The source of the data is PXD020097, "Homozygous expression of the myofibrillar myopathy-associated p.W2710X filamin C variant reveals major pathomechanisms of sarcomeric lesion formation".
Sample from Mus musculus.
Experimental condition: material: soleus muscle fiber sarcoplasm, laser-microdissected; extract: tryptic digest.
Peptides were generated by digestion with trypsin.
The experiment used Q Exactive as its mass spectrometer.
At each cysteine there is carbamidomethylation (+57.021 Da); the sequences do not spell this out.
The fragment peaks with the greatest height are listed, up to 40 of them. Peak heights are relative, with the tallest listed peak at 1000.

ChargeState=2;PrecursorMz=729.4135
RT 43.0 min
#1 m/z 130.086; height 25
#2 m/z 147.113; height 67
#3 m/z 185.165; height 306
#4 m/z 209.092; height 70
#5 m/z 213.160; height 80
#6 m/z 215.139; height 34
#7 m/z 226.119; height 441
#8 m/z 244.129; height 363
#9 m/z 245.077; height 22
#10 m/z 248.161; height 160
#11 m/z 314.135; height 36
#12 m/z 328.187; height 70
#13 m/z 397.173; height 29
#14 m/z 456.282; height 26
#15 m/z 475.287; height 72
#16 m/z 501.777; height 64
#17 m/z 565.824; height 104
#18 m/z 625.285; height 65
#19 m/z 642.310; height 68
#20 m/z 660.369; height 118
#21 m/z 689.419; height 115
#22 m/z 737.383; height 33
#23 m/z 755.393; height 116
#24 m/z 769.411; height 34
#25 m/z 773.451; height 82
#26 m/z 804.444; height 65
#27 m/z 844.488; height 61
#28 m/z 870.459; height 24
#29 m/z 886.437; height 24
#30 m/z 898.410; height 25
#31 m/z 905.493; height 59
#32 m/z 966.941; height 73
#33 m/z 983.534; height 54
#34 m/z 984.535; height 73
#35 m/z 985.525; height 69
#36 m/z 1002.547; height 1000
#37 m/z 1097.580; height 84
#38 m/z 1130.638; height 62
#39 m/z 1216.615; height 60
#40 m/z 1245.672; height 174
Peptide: VIDKPTDTLNITK (0.99)
Mods: none; Formula: C64H112N16O22; Intensity explained: 73%; Cleavages seen: 11 of 12; Protein: Titin (Ttn, A2ASS6); Protein positions: 17227-17239; Organism: Mus musculus; Residues the ladder does not order: V1-I2
Fragment assignments:
147.11,y_1 +K
248.16,y_2 +T
475.29,y_4 +NI
689.42,y_6 +TL
804.44,y_7 +D
905.49,y_8 +T
1002.55,y_9 +P
501.78,y_9(2+)
1130.64,y_10 +K
565.82,y_10(2+)
1245.67,y_11 +D
213.16,b_2 +VI
328.19,b_3 +D
456.28,b_4 +K
769.41,b_7 +PTD
870.46,b_8 +T
983.53,b_9 +L
1097.58,b_10 +N
130.09,y_1-17
984.54,y_9-18
985.53,y_9-17
185.17,a_2
215.14,internal TL
244.13,internal DK
314.14,internal PTD
642.31,internal PTDTLN